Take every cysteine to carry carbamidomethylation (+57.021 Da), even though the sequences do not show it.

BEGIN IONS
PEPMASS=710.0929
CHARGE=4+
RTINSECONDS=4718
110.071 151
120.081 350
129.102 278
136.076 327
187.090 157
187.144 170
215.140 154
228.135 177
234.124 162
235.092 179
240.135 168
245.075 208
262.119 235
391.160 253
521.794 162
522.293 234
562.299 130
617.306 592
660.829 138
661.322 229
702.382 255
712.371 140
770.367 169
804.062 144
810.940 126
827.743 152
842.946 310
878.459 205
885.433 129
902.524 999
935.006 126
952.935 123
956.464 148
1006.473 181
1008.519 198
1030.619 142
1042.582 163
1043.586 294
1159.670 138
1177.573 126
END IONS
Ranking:
- EDLAYLNHIMVSMSPPEEHAMPIGR	tentative, 60%
Precursor neutral mass: 2836.342 Da
Fragment matches:
| m/z | ion |
|---|---|
| 617.306 | y(11)++ |
| 136.076 | imm. Y |
| 245.075 | b(2) |
| 110.071 | imm. H |
| 956.464 | b(8) |
| 660.829 | y(12)++ |

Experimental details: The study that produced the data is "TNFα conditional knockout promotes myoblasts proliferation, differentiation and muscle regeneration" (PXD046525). Origin (species): Mus musculus. Sample details: material: primary myoblasts; genotype: floxed control (Tnf flox); time: 2 days differentiation; extract: nuclear protein fraction. Digestion of the proteins employed trypsin. The instrument was Orbitrap Exploris 480, and the fragmentation method was HCD.